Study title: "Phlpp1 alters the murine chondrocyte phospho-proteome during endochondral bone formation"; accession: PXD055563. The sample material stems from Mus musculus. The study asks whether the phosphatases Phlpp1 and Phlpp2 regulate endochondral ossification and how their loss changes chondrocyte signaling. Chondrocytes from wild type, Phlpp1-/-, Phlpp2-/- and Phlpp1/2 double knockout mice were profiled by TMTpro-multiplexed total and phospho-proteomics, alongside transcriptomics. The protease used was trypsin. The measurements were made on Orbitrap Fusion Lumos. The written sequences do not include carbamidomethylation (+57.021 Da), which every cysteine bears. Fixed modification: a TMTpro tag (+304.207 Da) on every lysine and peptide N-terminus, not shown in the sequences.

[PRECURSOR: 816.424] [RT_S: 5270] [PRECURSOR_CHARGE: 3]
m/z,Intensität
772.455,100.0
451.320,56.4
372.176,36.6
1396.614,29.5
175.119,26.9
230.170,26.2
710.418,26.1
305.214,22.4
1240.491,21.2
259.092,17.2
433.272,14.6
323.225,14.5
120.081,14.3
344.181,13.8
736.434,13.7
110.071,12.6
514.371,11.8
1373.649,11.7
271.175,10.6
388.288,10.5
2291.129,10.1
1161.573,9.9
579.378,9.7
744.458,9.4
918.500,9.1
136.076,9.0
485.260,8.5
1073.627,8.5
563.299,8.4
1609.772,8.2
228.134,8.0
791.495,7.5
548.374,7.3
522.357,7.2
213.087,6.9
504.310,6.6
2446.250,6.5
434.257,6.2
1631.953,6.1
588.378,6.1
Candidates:
* QAVGEEPDEDLFPTAAK with a sodium ion in place of a proton (+21.982 Da) (unlocalised) (confidence 0.40)
Annotation:
120.081  imm. F
228.134  internal-AVG
305.214  intact tag
433.272  b1
451.320  y1
504.310  b2
522.357  y2
791.495  y5
1396.614  b10